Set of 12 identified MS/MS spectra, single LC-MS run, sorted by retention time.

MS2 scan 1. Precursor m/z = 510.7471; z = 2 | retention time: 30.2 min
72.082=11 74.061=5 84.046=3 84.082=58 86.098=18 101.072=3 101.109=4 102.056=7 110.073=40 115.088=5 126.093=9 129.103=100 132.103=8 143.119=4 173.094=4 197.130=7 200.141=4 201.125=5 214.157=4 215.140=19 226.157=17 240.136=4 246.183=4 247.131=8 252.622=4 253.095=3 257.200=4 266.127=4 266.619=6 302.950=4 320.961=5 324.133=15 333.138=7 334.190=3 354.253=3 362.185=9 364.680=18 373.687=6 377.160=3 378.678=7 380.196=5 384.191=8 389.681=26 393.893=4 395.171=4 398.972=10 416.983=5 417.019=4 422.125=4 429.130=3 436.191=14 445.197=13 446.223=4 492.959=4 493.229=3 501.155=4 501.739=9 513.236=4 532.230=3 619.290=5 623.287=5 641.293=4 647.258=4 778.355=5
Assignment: ELHQEHDL (prob. 99%)
Chemical formula: C43H65N13O16
Fragment annotation: 84.046: imm(E-H2O), 86.098: imm(L/I), 101.072: imm(Q), 102.056: a1, 110.073: imm(H), 132.103: y1, 215.140: a2, 247.131: y2, 362.185: b3-H2O, 377.160: int. HQE-H2O, 378.678: b6-H2O(2+), 380.196: b3, 384.191: y3, 389.681: y6(2+), 395.171: int. HQE, 436.191: b7-H2O(2+), 445.197: b7(2+), 446.223: y7(2+), 501.739: parent-H2O(2+), 513.236: y4, 532.230: int. HQEH, 619.290: b5-H2O, 623.287: y5-H2O, 641.293: y5, 778.355: y6

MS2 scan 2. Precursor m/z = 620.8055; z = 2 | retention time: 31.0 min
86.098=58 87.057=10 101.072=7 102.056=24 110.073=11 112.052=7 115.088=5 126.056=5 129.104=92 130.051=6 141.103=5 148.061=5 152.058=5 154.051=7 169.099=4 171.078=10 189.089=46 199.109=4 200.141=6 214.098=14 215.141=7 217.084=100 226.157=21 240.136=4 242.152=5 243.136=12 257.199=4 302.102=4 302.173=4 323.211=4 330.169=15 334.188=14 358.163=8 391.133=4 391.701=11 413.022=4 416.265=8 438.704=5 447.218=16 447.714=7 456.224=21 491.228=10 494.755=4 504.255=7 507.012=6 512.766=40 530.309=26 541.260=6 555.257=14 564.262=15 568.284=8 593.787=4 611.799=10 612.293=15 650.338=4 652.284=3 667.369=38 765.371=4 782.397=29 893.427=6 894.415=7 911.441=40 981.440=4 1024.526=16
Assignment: SEIEDHNRQL (prob. 99%)
Chemical formula: C50H81N17O20
Fragment annotation: 86.098: imm(L/I), 87.057: imm(N), 101.072: imm(Q), 102.056: imm(E), 110.073: imm(H), 189.089: a2, 217.084: b2, 242.152: y2-H2O, 243.136: y2-NH3, 302.173: a3, 330.169: b3, 334.188: y5(2+), 358.163: int. IED, 391.701: y6(2+), 416.265: y3, 447.218: y7-H2O(2+), 447.714: y7-NH3(2+), 456.224: y7(2+), 491.228: b8(2+), 504.255: y8-NH3(2+), 512.766: y8(2+), 530.309: y4, 555.257: b9(2+), 568.284: y9-H2O(2+), 611.799: parent-H2O(2+), 612.293: parent-NH3(2+), 650.338: y5-NH3, 667.369: y5, 765.371: y6-NH3, 782.397: y6, 893.427: y7-H2O, 894.415: y7-NH3, 911.441: y7, 981.440: b8, 1024.526: y8

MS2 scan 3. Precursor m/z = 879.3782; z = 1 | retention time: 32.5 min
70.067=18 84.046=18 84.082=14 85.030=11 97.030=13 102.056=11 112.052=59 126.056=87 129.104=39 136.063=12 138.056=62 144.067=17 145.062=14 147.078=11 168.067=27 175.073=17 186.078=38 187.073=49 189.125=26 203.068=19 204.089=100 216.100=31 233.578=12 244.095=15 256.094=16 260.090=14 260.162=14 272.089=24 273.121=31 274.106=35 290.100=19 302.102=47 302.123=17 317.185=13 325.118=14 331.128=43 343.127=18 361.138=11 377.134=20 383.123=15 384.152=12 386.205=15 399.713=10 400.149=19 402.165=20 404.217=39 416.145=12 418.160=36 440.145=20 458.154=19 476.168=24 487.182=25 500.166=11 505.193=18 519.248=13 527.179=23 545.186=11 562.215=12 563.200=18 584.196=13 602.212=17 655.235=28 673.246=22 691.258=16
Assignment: GESSDSGAGL (prob. 99%)
Chemical formula: C33H54N10O18
Fragment annotation: 84.046: imm(E-H2O), 102.056: imm(E), 187.073: b2, 189.125: y2, 216.100: int. SGA, 260.090: int. DSG, 260.162: y3, 272.089: int. SSD-H2O, 273.121: int. SGAG, 274.106: b3, 290.100: int. SSD, 317.185: y4, 331.128: int. DSGA, 361.138: b4, 377.134: int. SSDS, 386.205: y5-H2O, 404.217: y5, 458.154: b5-H2O, 476.168: b5, 519.248: y6, 545.186: b6-H2O, 563.200: b6, 602.212: b7-H2O, 673.246: b8-H2O, 691.258: b8

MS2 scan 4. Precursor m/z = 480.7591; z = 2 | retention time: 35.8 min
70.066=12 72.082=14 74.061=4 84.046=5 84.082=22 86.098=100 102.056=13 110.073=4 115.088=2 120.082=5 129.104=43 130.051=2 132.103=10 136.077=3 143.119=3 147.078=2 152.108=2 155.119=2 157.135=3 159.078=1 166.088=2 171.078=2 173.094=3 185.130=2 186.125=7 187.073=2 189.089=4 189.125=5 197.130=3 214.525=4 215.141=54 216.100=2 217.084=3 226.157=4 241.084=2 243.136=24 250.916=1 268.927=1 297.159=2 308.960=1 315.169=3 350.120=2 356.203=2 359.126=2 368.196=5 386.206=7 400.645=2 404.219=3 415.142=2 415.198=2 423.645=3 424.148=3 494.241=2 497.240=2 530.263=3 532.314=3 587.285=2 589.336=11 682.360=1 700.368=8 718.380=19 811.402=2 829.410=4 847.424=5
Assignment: LEEGKAGSGL (prob. 99%)
Chemical formula: C40H69N11O16
Fragment annotation: 84.046: imm(E-H2O), 84.082: imm(K-NH3), 86.098: imm(L/I), 102.056: imm(E), 132.103: y1, 159.078: int. EG-CO, 186.125: int. GK, 187.073: int. EG, 189.125: y2, 215.141: a2, 216.100: int. AGS, 243.136: b2, 315.169: y4-H2O, 386.206: y5-H2O, 404.219: y5, 532.314: y6, 589.336: y7, 700.368: y8-H2O, 718.380: y8, 811.402: b9-H2O, 829.410: b9, 847.424: y9

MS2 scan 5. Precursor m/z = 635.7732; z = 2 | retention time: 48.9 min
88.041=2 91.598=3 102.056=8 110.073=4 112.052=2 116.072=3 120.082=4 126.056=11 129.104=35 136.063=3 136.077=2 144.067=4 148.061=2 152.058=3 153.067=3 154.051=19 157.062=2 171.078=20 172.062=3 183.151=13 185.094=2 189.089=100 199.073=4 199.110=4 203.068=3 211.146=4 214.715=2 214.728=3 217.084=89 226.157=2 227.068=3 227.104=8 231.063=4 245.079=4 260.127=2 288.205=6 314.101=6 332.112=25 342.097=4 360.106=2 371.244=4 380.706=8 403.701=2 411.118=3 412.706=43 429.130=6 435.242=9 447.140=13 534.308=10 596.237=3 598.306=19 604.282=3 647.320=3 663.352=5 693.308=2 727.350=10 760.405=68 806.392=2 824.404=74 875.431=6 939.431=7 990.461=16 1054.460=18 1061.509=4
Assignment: SEDDPEYM(ox)RL (prob. 99%)
Chemical formula: C52H79N13O22S
Fragment annotation: 88.041: imm(D), 102.056: imm(E), 136.077: imm(Y), 189.089: a2, 199.073: b2-H2O, 199.110: int. PE-CO, 203.068: int. DD-CO, 217.084: b2, 227.068: int. ED-H2O, 227.104: int. PE, 231.063: int. DD, 245.079: int. ED, 288.205: y2, 314.101: b3-H2O, 332.112: b3, 342.097: int. EDD-H2O, 360.106: int. EDD, 371.244: y3-CH4SO, 380.706: y6-CH4SO(2+), 403.701: y6-H2O(2+), 412.706: y6(2+), 429.130: b4-H2O, 435.242: y3, 447.140: b4, 534.308: y4-CH4SO, 598.306: y4, 663.352: y5-CH4SO, 693.308: int. PEYM(ox)R, 727.350: y5, 760.405: y6-CH4SO, 806.392: y6-H2O, 824.404: y6, 875.431: y7-CH4SO, 939.431: y7, 990.461: y8-CH4SO, 1054.460: y8

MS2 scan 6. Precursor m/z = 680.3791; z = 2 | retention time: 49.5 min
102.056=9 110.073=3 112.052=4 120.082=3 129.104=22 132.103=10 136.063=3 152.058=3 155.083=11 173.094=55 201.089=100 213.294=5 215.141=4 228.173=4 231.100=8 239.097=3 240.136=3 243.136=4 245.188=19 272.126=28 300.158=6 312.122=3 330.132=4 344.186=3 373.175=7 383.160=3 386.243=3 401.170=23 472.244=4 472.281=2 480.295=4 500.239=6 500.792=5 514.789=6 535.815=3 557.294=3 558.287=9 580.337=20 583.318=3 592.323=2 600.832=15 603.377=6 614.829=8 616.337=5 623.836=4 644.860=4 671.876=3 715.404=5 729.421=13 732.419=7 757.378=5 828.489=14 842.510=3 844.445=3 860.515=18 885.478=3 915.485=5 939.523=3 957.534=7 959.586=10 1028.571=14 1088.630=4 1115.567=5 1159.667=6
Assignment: AEAEVKEKTELL (prob. 99%)
Chemical formula: C59H102N14O22
Fragment annotation: 102.056: imm(E), 132.103: y1, 173.094: a2, 201.089: b2, 215.141: int. EL-CO, 228.173: int. VK, 231.100: int. TE, 243.136: int. EL, 245.188: y2, 272.126: b3, 300.158: int. AEV, 312.122: int. EAE-H2O, 330.132: int. EAE, 344.186: int. TEL, 373.175: a4, 383.160: b4-H2O, 386.243: int. KEK, 401.170: b4, 472.244: a5, 472.281: int. KTEL, 480.295: y8(2+), 500.239: b5, 535.815: y9-H2O(2+), 558.287: b10(2+), 580.337: y10(2+), 603.377: y5, 614.829: b11(2+), 644.860: y11(2+), 732.419: y6, 757.378: b7, 842.510: y7-H2O, 860.515: y7, 885.478: b8, 959.586: y8, 1088.630: y9, 1115.567: b10, 1159.667: y10

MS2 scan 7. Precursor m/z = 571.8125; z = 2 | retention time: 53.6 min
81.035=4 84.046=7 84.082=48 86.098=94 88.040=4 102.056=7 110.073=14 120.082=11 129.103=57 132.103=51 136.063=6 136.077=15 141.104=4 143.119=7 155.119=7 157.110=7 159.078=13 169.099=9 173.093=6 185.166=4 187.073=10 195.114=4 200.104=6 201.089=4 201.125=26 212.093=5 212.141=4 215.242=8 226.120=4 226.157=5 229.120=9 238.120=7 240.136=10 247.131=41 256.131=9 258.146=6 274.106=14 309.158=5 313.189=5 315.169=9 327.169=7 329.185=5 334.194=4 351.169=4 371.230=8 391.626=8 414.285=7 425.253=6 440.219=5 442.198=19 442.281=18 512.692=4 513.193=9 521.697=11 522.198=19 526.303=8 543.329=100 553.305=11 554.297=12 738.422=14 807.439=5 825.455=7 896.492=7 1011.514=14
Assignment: KEIQAPASADI (prob. 99%)
Chemical formula: C49H83N13O18
Fragment annotation: 84.046: imm(E-H2O), 84.082: imm(K-NH3), 86.098: imm(L/I), 88.040: imm(D), 102.056: imm(E), 132.103: y1, 229.120: y2-H2O, 238.120: int. PAS-H2O, 240.136: b2-H2O, 247.131: y2, 256.131: int. PAS, 258.146: b2, 274.106: int. SAD, 313.189: int. IQA, 327.169: int. APAS, 334.194: b6(2+), 371.230: b3, 442.198: int. PASAD, 553.305: b5-NH3, 738.422: b7, 807.439: b8-H2O, 825.455: b8, 896.492: b9, 1011.514: b10

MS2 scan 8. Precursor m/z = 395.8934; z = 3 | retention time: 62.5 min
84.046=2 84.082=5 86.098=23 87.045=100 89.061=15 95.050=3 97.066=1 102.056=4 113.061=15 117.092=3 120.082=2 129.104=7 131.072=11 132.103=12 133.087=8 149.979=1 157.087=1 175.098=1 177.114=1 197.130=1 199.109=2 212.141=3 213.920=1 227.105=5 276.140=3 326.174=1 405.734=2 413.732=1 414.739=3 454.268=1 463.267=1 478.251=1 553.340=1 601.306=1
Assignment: KM(ox)PEVKVPEI (prob. 99%)
Chemical formula: C53H92N12O16S
Fragment annotation: 84.046: imm(E-H2O), 84.082: imm(K-NH3), 86.098: imm(L/I), 102.056: imm(E), 132.103: y1, 212.141: b2-CH4SO, 276.140: b2, 405.734: b7-H2O(2+), 414.739: b7(2+), 463.267: b8(2+), 601.306: b5

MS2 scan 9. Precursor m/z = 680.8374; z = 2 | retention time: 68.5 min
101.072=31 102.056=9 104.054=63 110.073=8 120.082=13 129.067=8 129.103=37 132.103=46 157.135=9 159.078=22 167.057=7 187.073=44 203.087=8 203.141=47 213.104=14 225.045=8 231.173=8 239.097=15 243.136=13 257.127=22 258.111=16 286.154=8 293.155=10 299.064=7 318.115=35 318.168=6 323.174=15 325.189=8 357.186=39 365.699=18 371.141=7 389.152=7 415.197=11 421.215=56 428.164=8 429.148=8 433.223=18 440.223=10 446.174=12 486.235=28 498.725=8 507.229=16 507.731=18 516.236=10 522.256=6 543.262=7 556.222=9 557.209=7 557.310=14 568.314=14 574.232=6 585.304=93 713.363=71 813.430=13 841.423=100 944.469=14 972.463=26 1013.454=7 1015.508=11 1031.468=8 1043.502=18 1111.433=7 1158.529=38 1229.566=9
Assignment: REEAVQQMADAL (prob. 99%)
Chemical formula: C55H93N17O21S
Fragment annotation: 101.072: imm(Q), 102.056: imm(E), 104.054: imm(M), 132.103: y1, 159.078: int. AD-CO, 187.073: int. AD, 203.087: int. MA, 203.141: y2, 257.127: int. QQ, 258.111: int. ADA, 286.154: b2, 318.115: int. MAD, 318.168: y3, 357.186: b6(2+), 389.152: int. MADA, 415.197: b3, 421.215: b7(2+), 446.174: int. QMAD, 486.235: b4, 522.256: b9(2+), 557.310: a5, 585.304: b5, 713.363: b6, 813.430: a7, 841.423: b7, 944.469: a8, 972.463: b8, 1015.508: a9, 1043.502: b9, 1158.529: b10, 1229.566: b11

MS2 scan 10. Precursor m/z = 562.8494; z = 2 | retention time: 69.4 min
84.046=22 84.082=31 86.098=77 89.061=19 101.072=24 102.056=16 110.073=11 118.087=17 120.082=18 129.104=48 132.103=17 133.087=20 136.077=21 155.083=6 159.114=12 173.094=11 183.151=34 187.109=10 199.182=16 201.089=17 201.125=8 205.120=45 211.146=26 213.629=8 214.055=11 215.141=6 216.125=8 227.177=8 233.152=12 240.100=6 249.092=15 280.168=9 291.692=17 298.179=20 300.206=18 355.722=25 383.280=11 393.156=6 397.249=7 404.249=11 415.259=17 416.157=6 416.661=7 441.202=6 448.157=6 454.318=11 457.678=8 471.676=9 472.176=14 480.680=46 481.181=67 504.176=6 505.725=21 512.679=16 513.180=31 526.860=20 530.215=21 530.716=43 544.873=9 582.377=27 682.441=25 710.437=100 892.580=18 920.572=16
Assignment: RILAQQPLSV (prob. 99%)
Chemical formula: C50H89N15O14
Fragment annotation: 84.046: imm(Q-NH3), 86.098: imm(L/I), 101.072: imm(Q), 118.087: y1, 187.109: y2-H2O, 205.120: y2, 280.168: int. PLS-H2O, 291.692: b5(2+), 298.179: int. PLS, 355.722: b6(2+), 383.280: b3, 397.249: y4-H2O, 404.249: b7(2+), 415.259: y4, 454.318: b4, 582.377: b5, 682.441: a6, 710.437: b6, 892.580: a8, 920.572: b8

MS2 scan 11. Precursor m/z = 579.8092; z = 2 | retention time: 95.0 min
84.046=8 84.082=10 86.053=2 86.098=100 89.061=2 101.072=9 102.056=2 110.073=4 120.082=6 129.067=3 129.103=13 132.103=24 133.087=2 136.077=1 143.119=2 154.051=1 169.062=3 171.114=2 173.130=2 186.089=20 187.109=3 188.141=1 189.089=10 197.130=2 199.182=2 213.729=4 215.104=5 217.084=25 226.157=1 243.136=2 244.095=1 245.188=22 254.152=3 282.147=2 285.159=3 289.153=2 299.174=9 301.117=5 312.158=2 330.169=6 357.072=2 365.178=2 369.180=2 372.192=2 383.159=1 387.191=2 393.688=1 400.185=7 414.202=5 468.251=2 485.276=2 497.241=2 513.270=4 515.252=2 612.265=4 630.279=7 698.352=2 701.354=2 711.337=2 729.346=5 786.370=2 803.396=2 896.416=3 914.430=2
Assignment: SEIGQDVGQLL (prob. 99%)
Chemical formula: C49H83N13O19
Fragment annotation: 84.046: imm(E-H2O), 86.098: imm(L/I), 101.072: imm(Q), 102.056: imm(E), 132.103: y1, 143.119: int. IG-CO, 171.114: int. IG, 186.089: int. GQ, 187.109: int. DV-CO, 189.089: a2, 215.104: int. DV, 217.084: b2, 243.136: int. EI, 244.095: int. QD, 245.188: y2, 285.159: int. VGQ, 299.174: int. IGQ, 301.117: int. GQD, 312.158: b3-H2O, 330.169: b3, 369.180: b4-H2O, 387.191: b4, 400.185: int. GQDV, 414.202: int. IGQD, 497.241: b5-H2O, 515.252: b5, 612.265: b6-H2O, 630.279: b6, 701.354: a7, 711.337: b7-H2O, 729.346: b7, 786.370: b8, 896.416: b9-H2O, 914.430: b9

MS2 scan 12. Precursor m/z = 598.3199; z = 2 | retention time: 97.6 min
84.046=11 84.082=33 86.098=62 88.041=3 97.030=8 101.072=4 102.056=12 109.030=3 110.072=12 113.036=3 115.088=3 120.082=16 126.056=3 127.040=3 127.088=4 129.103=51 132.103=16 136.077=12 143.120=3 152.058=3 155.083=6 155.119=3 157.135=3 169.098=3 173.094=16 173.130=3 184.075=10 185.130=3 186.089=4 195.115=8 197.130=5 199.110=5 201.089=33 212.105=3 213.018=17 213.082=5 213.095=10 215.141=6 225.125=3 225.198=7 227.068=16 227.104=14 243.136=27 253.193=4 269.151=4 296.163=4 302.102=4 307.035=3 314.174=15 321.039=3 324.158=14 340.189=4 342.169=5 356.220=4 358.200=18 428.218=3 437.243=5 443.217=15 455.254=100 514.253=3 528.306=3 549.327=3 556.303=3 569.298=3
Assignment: AELEIANPPEL (prob. 99%)
Chemical formula: C53H86N12O19
Fragment annotation: 84.046: imm(E-H2O), 86.098: imm(L/I), 102.056: imm(E), 132.103: y1, 157.135: int. IA-CO, 173.094: a2, 185.130: int. IA, 186.089: int. AN, 195.115: int. PP, 199.110: int. PE-CO, 201.089: b2, 212.105: int. NP, 227.104: int. PE, 243.136: y2-H2O, 296.163: b3-H2O, 314.174: b3, 324.158: int. PPE, 340.189: y3-H2O, 356.220: int. LEI, 358.200: y3, 428.218: int. EIAN, 437.243: y4-H2O, 443.217: b4, 455.254: y4, 528.306: a5, 556.303: b5, 569.298: y5

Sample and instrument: Biological source: Homo sapiens. HLA-I complexes immunoprecipitated with cross-linked W6/32 antibody from 10^8 cells, C18 desalting, iRT spike-in; Easy-nLC 1200 with 450 mm C18 column, 120 min gradient, Q Exactive HF-X, DDA Top20 and DIA. Sample conditions: strain: HAP1; material: cultured cells; extract: HLA class I immunopeptides (W6/32 immunoprecipitation). Data were acquired on peptides that had not been treated with a protease. Fragmentation | HCD.